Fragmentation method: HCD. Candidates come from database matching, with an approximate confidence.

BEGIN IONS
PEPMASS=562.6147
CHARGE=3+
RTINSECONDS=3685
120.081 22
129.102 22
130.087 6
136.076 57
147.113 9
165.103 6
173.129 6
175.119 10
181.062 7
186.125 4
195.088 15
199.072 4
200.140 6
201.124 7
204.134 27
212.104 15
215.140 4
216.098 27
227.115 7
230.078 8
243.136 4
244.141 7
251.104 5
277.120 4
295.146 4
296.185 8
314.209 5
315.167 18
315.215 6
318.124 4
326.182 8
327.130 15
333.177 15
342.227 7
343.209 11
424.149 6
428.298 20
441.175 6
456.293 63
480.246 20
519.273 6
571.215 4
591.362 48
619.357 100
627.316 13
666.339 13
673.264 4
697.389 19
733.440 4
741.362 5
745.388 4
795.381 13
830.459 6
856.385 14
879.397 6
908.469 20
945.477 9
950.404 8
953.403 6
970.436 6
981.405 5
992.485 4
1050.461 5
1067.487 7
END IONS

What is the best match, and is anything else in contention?
SRVLYPNDNFFEGK - 99%

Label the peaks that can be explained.
b5 619.357, b4 456.293, Imm-Y 136.076, a5 591.362, y2 204.134, Imm-F 120.081, y1-H2O 129.102, y4 480.246, a4 428.298, y3-H2O 315.167, y3 333.177, int. PN 212.104, int. PND 327.130, y7 856.385, y5 627.316, b3 343.209, b8 945.477, y1 147.113, b3-NH3 326.182, int. ND 230.078, y9 1067.487, b2-NH3 227.115, b2 244.141, y1-NH3 130.087, b7 830.459, int. PNDN 441.175, y8-NH3 953.403, y8 970.436, a3 315.215, y9-NH3 1050.461, y6 741.362, y2-H2O 186.125, int. FE 277.120, int. FF 295.146

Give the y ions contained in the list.
y1, y2, y3, y4, y5, y6, y7, y8 and y9.

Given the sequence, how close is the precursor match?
+0.8 ppm, based on a calculated m/z of 562.6142.

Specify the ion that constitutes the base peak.
It is b5 at m/z 619.357: the first 5 residues (SRVLY), charge 1+.